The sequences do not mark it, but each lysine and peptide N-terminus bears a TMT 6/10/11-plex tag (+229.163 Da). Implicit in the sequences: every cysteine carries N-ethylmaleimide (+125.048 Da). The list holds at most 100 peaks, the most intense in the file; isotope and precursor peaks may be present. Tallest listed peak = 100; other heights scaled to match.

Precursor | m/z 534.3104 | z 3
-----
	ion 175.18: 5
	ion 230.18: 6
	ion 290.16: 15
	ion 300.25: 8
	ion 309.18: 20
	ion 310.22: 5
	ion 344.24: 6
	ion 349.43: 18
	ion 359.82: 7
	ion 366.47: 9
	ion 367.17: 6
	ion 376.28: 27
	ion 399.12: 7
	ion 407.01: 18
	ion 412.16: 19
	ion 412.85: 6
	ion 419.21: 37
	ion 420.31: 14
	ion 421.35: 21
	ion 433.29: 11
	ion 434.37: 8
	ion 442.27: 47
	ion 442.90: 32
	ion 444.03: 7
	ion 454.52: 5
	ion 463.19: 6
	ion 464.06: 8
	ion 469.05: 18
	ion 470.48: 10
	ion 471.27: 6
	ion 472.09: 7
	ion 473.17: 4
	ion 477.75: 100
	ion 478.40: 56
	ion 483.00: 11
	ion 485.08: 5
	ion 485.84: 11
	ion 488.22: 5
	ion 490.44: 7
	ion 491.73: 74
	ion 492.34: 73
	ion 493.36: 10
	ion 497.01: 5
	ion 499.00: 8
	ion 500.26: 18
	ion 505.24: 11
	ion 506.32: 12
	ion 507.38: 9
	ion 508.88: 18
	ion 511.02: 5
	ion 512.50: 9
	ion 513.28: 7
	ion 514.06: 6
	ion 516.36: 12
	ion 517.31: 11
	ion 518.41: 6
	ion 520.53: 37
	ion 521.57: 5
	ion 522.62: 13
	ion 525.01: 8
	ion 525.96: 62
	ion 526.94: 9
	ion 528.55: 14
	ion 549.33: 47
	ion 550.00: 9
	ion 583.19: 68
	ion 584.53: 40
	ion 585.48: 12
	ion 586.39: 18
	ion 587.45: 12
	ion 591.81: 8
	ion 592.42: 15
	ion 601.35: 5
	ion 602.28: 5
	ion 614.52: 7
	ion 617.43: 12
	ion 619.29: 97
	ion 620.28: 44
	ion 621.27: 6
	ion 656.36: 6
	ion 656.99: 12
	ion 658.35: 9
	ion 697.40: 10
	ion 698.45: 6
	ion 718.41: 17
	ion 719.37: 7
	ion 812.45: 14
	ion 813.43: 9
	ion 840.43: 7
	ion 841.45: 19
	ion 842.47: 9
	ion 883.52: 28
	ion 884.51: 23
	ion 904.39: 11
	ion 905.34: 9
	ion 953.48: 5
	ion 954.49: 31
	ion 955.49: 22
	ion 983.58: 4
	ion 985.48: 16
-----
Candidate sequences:
1. LQILDAVSLEDR (confidence 99%)
Theoretical neutral mass: 1599.9035 Da; Precursor mass error: +3.7 ppm; Cleavages seen: 8 of 11; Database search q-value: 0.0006; From protein: Lon protease homolog 2, peroxisomal (Lonp2, Q9DBN5); Location: 199-210; Protein's organism: Mus musculus; Order not shown by the fragments: L1-I3, S8-L9
Peak identities: 175.18: y1 | 290.16: y2 | 359.82: y6++ | 419.21: y3 | 420.31: y3 M+1 | 442.27: b6++ | 483.00: b7-H2O++ | 491.73: b7++ | 528.55: precursor-H2O+++ | 583.19: b9-H2O++ | 584.53: b3 | 585.48: b3 M+1 | 601.35: y5-H2O | 619.29: y5 | 620.28: y5 M+1 | 656.36: b10++ | 697.40: b4 | 718.41: y6 | 719.37: y6 M+1 | 812.45: b5 | 813.43: b5 M+1 | 883.52: b6 | 904.39: y8

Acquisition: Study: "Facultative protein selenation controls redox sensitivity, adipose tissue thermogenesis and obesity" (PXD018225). Biological source: Mus musculus. Digested with trypsin. Instrument: LTQ Orbitrap Velos; fragmentation: CID. The fragment scans are low resolution (about ±0.5 m/z).